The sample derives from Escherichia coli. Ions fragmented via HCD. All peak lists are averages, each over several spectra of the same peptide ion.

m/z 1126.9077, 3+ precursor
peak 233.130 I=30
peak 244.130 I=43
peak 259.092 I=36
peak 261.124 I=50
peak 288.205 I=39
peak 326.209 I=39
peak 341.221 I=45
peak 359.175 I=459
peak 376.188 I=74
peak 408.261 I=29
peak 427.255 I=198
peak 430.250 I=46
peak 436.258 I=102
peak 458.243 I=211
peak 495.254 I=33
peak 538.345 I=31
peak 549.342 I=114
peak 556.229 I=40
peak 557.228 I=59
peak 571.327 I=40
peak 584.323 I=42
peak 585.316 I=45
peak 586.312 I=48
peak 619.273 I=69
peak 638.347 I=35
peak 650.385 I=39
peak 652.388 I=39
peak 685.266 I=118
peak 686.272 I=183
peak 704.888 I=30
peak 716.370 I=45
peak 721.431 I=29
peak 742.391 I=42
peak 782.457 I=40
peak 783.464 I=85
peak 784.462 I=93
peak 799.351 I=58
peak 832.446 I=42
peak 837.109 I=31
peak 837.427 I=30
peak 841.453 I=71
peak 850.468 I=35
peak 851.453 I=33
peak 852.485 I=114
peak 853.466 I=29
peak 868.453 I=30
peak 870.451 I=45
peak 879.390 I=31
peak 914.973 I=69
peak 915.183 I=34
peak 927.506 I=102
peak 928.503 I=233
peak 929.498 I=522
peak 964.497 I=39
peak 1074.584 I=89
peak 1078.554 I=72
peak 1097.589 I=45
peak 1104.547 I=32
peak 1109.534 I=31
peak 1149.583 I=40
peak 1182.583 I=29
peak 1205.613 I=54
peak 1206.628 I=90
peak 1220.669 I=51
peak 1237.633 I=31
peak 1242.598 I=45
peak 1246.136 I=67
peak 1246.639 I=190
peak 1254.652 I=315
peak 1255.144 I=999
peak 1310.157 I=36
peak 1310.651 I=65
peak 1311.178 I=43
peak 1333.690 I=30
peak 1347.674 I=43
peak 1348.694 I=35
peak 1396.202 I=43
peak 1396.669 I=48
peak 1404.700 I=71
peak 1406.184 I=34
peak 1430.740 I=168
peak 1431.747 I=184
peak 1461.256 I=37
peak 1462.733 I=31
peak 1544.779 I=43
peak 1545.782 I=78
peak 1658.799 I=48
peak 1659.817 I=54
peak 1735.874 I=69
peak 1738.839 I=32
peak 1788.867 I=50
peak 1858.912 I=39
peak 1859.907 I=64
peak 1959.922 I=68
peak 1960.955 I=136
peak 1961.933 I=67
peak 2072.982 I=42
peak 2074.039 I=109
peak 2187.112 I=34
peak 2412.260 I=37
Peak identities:
mz,ion
288.205,y2
538.345,y4
652.388,y5
927.506,y7
1074.584,y8
1205.613,y9
1333.690,y10
1430.740,y11
1544.779,y12
1659.817,y13
1788.867,y14
1859.907,y15
1960.955,y16
2074.039,y17
2187.112,y18
2412.260,y20
1206.628,y20^2
1255.144,y21^2
1347.674,y23^2
1404.700,y24^2
1461.256,y25^2
359.175,b3
458.243,b4
571.327,b5
742.391,b7
870.451,b8
1149.583,y19-NH3^2
1246.136,y21-H2O^2
1246.639,y21-NH3^2
1310.157,y22-H2O^2
1310.651,y22-NH3^2
1396.202,y24-NH3^2
430.250,a4
341.221,int. QVI
436.258,int. PPQI
549.342,int. PPQII
650.385,int. PPQIIT
1431.747,y11 isotope
1545.782,y12 isotope
1961.933,y16 isotope
Matches: {"MVQVINGQPPQIITAEN[Deamidated]NPQMFQFNHLLR": "75%", "MVQVINGQPPQIITAENN[Deamidated]PQMFQFNHLLR": "25%"}
Too few site-determining ions to place the modification firmly.